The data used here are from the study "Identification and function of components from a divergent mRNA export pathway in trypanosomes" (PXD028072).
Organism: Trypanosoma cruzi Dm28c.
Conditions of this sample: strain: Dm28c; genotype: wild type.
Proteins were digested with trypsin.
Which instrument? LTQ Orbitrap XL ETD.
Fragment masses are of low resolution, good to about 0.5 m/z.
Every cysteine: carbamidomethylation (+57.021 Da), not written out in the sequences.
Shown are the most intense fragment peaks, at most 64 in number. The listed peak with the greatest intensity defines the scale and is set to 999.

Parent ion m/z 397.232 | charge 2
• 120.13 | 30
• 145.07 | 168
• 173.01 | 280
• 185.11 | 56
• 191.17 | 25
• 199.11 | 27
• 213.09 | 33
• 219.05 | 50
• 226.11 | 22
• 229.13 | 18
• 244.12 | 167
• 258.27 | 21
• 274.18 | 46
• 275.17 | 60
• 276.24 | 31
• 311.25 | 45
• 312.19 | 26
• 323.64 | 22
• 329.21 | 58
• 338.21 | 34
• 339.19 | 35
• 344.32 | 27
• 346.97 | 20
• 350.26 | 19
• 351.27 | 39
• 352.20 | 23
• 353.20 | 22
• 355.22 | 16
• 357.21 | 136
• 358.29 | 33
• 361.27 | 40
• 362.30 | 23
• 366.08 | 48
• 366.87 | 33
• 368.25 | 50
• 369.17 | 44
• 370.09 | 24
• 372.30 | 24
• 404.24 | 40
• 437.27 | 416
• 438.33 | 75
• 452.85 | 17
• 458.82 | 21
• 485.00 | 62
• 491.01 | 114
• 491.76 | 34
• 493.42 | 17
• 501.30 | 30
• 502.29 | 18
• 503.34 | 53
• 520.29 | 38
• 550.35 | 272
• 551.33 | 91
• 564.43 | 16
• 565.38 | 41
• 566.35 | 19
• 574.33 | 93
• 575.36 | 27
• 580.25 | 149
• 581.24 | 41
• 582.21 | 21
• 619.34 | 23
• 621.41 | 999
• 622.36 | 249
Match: TAALYVR
Probability correct: 99%
Mods: none
Monoisotopic mass: 792.4494 Da
Bonds covered: 5 of 6
Protein: Uncharacterized protein (TCDM_03488, V5BT90)
Location: 49-55
Precursor neutral mass: 792.449 Da
Stretches of unproven order: T1-A2
Explained peaks:
621.41	y5
437.27	y3
173.01	b2
550.35	y4
622.36	y5 iso1
145.07	a2
244.12	b3
357.21	b4
551.33	y4 iso1
438.33	y3 iso1
274.18	y2
520.29	b5
339.19	b4-H2O
358.29	b4 iso1
619.34	b6
226.11	b3-H2O